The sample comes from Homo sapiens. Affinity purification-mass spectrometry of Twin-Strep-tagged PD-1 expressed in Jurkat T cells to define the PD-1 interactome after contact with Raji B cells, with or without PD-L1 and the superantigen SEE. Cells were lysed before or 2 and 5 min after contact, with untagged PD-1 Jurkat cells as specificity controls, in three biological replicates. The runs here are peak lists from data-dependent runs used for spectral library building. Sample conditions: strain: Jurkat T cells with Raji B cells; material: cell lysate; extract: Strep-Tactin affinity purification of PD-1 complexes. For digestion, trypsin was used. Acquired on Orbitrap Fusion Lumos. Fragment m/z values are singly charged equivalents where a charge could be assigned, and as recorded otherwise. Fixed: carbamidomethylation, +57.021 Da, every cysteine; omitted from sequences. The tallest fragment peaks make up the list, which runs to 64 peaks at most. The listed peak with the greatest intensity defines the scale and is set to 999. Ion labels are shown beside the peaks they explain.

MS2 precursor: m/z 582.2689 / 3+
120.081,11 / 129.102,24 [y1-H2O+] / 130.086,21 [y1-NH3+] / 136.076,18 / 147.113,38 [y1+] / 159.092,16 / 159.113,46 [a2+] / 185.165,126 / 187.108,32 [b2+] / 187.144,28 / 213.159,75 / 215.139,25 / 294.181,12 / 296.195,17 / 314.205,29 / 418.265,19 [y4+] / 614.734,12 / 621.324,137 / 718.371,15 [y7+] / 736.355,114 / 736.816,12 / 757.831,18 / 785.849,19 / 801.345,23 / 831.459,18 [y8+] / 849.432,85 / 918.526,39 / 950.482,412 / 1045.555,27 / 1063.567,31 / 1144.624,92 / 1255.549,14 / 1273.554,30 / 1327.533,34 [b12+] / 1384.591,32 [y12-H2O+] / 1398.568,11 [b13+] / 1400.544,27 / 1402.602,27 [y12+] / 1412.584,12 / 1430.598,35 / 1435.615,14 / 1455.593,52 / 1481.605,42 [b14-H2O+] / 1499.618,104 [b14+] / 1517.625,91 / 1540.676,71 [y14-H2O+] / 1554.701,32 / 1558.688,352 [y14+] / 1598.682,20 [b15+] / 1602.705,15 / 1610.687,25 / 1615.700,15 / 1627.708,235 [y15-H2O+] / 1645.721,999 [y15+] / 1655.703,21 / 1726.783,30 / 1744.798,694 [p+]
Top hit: VSGVECMIIANDATVK, carrying a calcium ion in place of two protons (+37.947 Da) at an undetermined site, probable
Source protein: Methylcrotonoyl-CoA carboxylase beta chain, mitochondrial (MCCC2, Q9HCC0) | Taxon: Homo sapiens | Observed mass: 1743.785 Da